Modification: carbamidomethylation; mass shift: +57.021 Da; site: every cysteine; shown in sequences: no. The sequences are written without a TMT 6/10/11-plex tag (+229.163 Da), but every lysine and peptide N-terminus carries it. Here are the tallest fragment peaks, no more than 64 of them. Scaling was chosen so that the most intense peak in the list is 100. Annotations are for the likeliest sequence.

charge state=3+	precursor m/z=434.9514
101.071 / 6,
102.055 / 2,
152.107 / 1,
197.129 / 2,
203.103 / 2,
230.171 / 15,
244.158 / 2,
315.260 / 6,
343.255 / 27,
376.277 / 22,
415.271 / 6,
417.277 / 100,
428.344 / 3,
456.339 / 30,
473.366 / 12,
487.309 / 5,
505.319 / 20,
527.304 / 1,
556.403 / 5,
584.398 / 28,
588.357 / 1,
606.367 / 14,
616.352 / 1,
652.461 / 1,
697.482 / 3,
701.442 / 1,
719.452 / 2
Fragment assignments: y1 at 376.277, y2 at 505.319, y3 at 606.367, y4 at 719.452, b1 at 343.255, b2 at 456.339, b3 at 584.398, b4 at 697.482, y2-18 at 487.309, y2-18^2+ at 244.158, y3-18 at 588.357, y4-18 at 701.442, a1 at 315.260, a2 at 428.344, a3 at 556.403, imm(Q) at 101.071, imm(E) at 102.055, tag ion at 230.171
Putative IDs:
* LLQLTEK, 75%
* LIQITEK, 25%
Leucine and isoleucine cannot be told apart here.

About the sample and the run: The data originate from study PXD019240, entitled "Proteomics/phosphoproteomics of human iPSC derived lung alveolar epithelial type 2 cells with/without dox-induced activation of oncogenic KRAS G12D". Species: Homo sapiens. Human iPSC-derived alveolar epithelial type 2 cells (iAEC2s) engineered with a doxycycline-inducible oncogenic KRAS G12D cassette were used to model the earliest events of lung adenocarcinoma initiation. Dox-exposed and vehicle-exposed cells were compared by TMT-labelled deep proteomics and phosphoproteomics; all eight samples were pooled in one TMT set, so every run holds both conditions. The sample: strain: iPSC line with NKX2-1 GFP and SFTPC tdTomato reporters; material: iPSC-derived alveolar epithelial type 2 cells; genotype: doxycycline-inducible KRAS G12D in AAVS1; extract: whole proteome; tmt mix: doxycycline vs vehicle. The enzyme used for digestion was trypsin. The instrument in this experiment was Q Exactive HF-X. Where isotope peaks gave a fragment's charge, it was converted to its singly charged m/z.